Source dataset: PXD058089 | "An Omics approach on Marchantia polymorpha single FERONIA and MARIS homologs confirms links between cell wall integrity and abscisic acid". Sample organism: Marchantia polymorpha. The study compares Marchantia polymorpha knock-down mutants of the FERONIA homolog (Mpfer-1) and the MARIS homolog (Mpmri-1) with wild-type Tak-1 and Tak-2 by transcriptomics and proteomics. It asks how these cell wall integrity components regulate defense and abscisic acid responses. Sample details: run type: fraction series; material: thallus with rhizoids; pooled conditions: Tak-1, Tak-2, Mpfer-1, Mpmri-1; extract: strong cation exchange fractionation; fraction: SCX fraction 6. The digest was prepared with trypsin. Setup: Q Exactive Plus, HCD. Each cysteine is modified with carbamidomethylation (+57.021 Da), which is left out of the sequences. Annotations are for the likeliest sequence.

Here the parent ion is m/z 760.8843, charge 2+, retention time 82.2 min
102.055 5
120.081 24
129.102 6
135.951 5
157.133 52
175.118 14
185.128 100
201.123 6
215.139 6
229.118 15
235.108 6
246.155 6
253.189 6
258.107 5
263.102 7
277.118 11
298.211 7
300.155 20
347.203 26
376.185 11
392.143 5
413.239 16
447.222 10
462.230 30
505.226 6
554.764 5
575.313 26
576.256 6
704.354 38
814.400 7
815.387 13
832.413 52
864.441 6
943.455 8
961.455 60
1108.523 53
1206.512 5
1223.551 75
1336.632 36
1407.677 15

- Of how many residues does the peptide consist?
  The peptide has 13 residues.

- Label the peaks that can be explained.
  175.118 = y1 +R | 246.155 = y2 +A | 347.203 = y3 +T | 462.230 = y4 +D | 575.313 = y5 +I | 704.354 = y6 +E | 832.413 = y7 +Q | 961.455 = y8 +E | 1108.523 = y9 +F | 554.764 = y9^2 | 1223.551 = y10 +D | 1336.632 = y11 +L | 1407.677 = y12 +A | 185.128 = b2 +IA | 298.211 = b3 +L | 413.239 = b4 +D | 814.400 = y7-H2O | 815.387 = y7-NH3 | 157.133 = a2 | 201.123 = internal-LD-CO | 229.118 = internal-LD | 235.108 = internal-DF-CO | 258.107 = internal-EQ | 263.102 = internal-DF | 277.118 = internal-FE | 300.155 = internal-ALD | 376.185 = internal-LDF | 392.143 = internal-DFE | 447.222 = internal-ALDF | 505.226 = internal-LDFE | 102.055 = imm E | 120.081 = imm F

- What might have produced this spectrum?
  {"IALDFEQEIDTAR": 0.99}